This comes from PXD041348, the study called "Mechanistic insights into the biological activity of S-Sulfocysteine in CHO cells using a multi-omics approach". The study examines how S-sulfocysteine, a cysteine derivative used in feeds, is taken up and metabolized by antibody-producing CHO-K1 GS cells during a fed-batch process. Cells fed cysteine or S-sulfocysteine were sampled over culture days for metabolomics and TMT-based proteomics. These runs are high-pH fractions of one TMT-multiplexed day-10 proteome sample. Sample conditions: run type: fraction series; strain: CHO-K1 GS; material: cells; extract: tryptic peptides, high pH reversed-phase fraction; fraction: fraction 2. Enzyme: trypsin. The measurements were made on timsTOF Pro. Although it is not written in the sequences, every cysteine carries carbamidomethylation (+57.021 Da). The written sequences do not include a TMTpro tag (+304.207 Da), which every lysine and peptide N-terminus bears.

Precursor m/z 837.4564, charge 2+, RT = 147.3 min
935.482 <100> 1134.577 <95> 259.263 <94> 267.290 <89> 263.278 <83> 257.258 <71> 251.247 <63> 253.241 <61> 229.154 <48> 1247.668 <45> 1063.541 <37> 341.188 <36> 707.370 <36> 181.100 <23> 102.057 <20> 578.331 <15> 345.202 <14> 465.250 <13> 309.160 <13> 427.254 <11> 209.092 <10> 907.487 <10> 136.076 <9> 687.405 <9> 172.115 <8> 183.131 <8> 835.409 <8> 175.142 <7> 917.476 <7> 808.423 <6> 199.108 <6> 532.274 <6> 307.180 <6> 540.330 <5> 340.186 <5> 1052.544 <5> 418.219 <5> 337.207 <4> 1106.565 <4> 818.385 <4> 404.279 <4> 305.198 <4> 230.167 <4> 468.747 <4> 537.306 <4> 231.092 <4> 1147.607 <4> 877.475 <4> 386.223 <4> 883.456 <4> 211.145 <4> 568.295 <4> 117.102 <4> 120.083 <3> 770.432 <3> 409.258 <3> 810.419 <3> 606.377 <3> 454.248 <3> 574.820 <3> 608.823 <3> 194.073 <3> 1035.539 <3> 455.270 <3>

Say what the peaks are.
935.482 -> b5, 1134.577 -> b7, 229.154 -> y2, 1247.668 -> b8, 1063.541 -> b6, 707.370 -> b3, 578.331 -> b2, 465.250 -> b1, 427.254 -> y4, 907.487 -> a5, 917.476 -> b5-H2O, 211.145 -> y2-H2O, 1035.539 -> a6

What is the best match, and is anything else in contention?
{"CLEEVQALPTPL": "confident, 99%"}

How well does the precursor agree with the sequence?
Theoretical m/z = 837.4588, thus error = -2.9 ppm.

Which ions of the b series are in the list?
b1, b2, b3, b5, b6, b7 and b8.

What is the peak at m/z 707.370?
m/z 707.370, ion b3, the first 3 residues (CLE), charge 1+.

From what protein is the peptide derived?
H/ACA ribonucleoprotein complex subunit 2 (Nhp2, G3H2E1), residues 142 to 153.